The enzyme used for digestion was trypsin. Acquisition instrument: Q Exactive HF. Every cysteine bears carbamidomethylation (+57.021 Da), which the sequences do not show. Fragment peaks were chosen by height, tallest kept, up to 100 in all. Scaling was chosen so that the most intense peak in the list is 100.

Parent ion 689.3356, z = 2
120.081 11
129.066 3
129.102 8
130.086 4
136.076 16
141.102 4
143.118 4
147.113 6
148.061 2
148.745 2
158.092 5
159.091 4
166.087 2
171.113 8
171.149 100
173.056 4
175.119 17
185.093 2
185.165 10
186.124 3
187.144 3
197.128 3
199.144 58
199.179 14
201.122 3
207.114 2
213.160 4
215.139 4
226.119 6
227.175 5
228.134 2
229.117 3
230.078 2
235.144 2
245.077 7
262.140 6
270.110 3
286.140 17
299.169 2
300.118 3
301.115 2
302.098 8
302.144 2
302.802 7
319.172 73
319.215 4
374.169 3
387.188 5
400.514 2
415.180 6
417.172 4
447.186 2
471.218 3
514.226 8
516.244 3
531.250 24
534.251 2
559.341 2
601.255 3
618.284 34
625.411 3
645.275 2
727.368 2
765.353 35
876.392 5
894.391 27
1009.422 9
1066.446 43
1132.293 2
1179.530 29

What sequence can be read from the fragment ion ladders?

In neutral form, the 2+ precursor at m/z 689.3356 has a mass of 1376.657 Da.

y series read C-terminus first; origin at water plus a proton (19.018):
y1 175.119: +156.101 = R
y3 319.172: +144.053 = maybe G + S; order not shown
y5 531.250: +212.078 = maybe D + P; order not shown
y6 618.284: +87.034 = S
y7 765.353: +147.069 = F
y8 894.391: +129.038 = E
y9 1009.422: +115.031 = D
y10 1066.446: +57.024 = G
y11 1179.530: +113.084 = L/I
MH+ - last y ion: 198.13 = maybe V + V

These steps get as far as [198.13]LGDEFS[212.078][144.053]R, leaving the gaps open. I and L are not distinguished.

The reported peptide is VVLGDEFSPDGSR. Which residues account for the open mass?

VV accounts for the 198.13 gap (calc. 198.137).
PD accounts for the 212.078 gap (calc. 212.080).
GS accounts for the 144.053 gap (calc. 144.053).
The whole peptide comes to 1376.657 Da, against 1376.657 measured.

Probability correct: 0.99
Interpreted peaks:
  171.149 a2
  319.172 y3
  199.144 b2
  1066.446 y10
  765.353 y7
  618.284 y6
  1179.530 y11
  894.391 y8
  531.250 y5
  286.140 internal-LGD
  175.119 y1
  120.081 imm F
  185.165 internal-VL-CO
  1009.422 y9
  171.113 internal-LG
  514.226 y5-NH3
  302.098 internal-GDE
  245.077 internal-DE
  415.180 internal-LGDE
  876.392 y8-H2O
  158.092 y1-NH3
  213.160 internal-VL
  417.172 y4-NH3
  143.118 internal-LG-CO
  173.056 internal-GD
  601.255 y6-NH3
  270.110 internal-PDG
  300.118 internal-SPD
  302.144 y3-NH3
  185.093 internal-SP
  447.186 internal-FSPD